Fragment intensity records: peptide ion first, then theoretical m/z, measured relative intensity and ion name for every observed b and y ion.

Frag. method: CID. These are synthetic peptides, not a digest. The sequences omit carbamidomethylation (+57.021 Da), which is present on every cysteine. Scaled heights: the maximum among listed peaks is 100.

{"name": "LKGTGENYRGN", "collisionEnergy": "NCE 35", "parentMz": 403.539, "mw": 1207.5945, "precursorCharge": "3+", "peak_list": [[133.061,4,"y1"],[190.082,11,"y2"],[200.631,2,"b4++"],[229.142,3,"b5++"],[242.186,30,"b2"],[255.127,13,"y4++"],[293.663,75,"b6++"],[299.208,4,"b3"],[312.148,100,"y5++"],[346.183,60,"y3"],[350.685,56,"b7++"],[376.670,12,"y6++"],[432.217,16,"b8++"],[455.704,4,"y8++"],[457.277,14,"b5"],[484.215,72,"y9++"],[509.247,81,"y4"],[510.267,64,"b9++"],[538.778,34,"b10++"],[548.263,49,"y10++"],[586.320,51,"b6"],[623.290,55,"y5"],[700.362,9,"b7"]]}

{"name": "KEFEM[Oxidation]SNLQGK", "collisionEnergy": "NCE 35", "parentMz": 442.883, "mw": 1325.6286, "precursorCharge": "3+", "peak_list": [[204.134,47,"y2"],[323.680,12,"y6++"],[332.193,53,"y3"],[341.149,100,"b5++"],[384.665,18,"b6++"],[397.197,24,"y7++"],[405.213,18,"b3"],[445.277,6,"y4"],[498.229,35,"b8++"],[534.256,29,"b4"],[535.253,18,"y9++"],[559.320,29,"y5"],[562.258,35,"b9++"],[590.769,24,"b10++"],[646.352,47,"y6"],[681.291,18,"b5"],[882.366,6,"b7"]]}

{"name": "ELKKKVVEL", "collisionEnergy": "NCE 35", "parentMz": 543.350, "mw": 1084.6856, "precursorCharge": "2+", "peak_list": [[243.134,43,"b2"],[261.145,11,"y2"],[360.213,9,"y3"],[413.281,11,"b7++"],[422.287,45,"y7++"],[477.803,100,"b8++"],[478.829,79,"y8++"],[499.324,4,"b4"],[587.376,21,"y5"],[627.419,4,"b5"],[715.471,36,"y6"],[726.487,9,"b6"],[825.556,26,"b7"],[843.566,15,"y7"],[954.598,2,"b8"]]}

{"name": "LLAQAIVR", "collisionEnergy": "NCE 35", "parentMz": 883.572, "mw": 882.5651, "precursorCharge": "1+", "peak_list": [[274.187,4,"y2"],[298.213,24,"b3"],[387.271,11,"y3"],[426.271,18,"b4"],[458.309,20,"y4"],[497.308,100,"b5"],[586.367,19,"y5"],[610.392,51,"b6"],[657.404,33,"y6"],[709.461,22,"b7"],[770.488,13,"y7"]]}

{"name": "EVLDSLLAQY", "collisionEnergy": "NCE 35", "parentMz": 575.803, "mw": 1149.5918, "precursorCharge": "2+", "peak_list": [[182.081,35,"y1"],[229.118,5,"b2"],[310.140,33,"y2"],[342.202,4,"b3"],[381.177,59,"y3"],[457.229,7,"b4"],[494.261,67,"y4"],[544.261,12,"b5"],[607.345,14,"y5"],[657.345,67,"b6"],[694.377,16,"y6"],[770.429,89,"b7"],[809.404,12,"y7"],[841.467,47,"b8"],[922.488,7,"y8"],[969.525,100,"b9"]]}

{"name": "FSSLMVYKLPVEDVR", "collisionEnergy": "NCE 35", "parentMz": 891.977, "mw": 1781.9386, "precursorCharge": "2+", "peak_list": [[274.187,23,"y2"],[389.214,6,"y3"],[435.224,3,"b4"],[518.257,4,"y4"],[535.291,2,"b9++"],[566.264,5,"b5"],[583.818,1,"b10++"],[609.348,4,"y10++"],[617.325,3,"y5"],[665.333,9,"b6"],[674.868,10,"y11++"],[714.378,100,"y6"],[731.410,5,"y12++"],[774.926,11,"y13++"],[804.921,1,"b14++"],[818.442,6,"y14++"],[827.462,74,"y7"],[828.396,44,"b7"],[955.557,48,"y8"],[956.491,27,"b8"],[1069.575,58,"b9"],[1118.620,90,"y9"],[1217.689,34,"y10"],[1265.696,3,"b11"],[1348.729,12,"y11"],[1394.739,4,"b12"],[1509.766,41,"b13"],[1608.834,3,"b14"]]}

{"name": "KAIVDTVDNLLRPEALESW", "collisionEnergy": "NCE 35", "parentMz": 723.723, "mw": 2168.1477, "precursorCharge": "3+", "peak_list": [[205.097,2,"y1"],[292.129,16,"y2"],[421.172,4,"y3"],[534.256,3,"y4"],[535.298,3,"b10++"],[591.840,3,"b11++"],[605.293,2,"y5"],[669.891,30,"b12++"],[782.938,4,"b14++"],[818.457,24,"b15++"],[831.388,15,"y7"],[842.462,1,"b8"],[874.999,63,"b16++"],[939.520,74,"b17++"],[956.505,1,"b9"],[983.036,100,"b18++"],[985.515,2,"y17++"],[987.489,3,"y8"],[1069.589,1,"b10"],[1100.573,1,"y9"],[1338.774,2,"b12"]]}

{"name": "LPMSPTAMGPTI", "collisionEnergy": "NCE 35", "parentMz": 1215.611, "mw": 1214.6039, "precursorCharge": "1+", "peak_list": [[387.224,3,"y4"],[429.217,2,"b4"],[518.264,11,"y5"],[526.269,5,"b5"],[589.301,5,"y6"],[627.317,19,"b6"],[690.349,4,"y7"],[698.354,48,"b7"],[787.402,87,"y8"],[829.395,100,"b8"],[874.434,38,"y9"],[886.416,48,"b9"],[983.469,4,"b10"],[1005.474,10,"y10"],[1084.517,41,"b11"],[1102.527,46,"y11"]]}

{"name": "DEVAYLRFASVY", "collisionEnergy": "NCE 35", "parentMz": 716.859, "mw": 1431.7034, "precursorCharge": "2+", "peak_list": [[245.077,7,"b2"],[281.150,9,"y2"],[344.145,7,"b3"],[368.182,22,"y3"],[415.182,7,"b4"],[533.272,13,"b9++"],[576.788,24,"b10++"],[578.246,11,"b5"],[586.287,11,"y5"],[594.824,4,"y10++"],[626.322,82,"b11++"],[659.346,2,"y11++"],[691.330,13,"b6"],[742.388,18,"y6"],[847.431,20,"b7"],[855.472,18,"y7"],[994.499,9,"b8"],[1018.536,16,"y8"],[1065.536,100,"b9"],[1089.573,13,"y9"],[1152.568,33,"b10"],[1251.637,16,"b11"]]}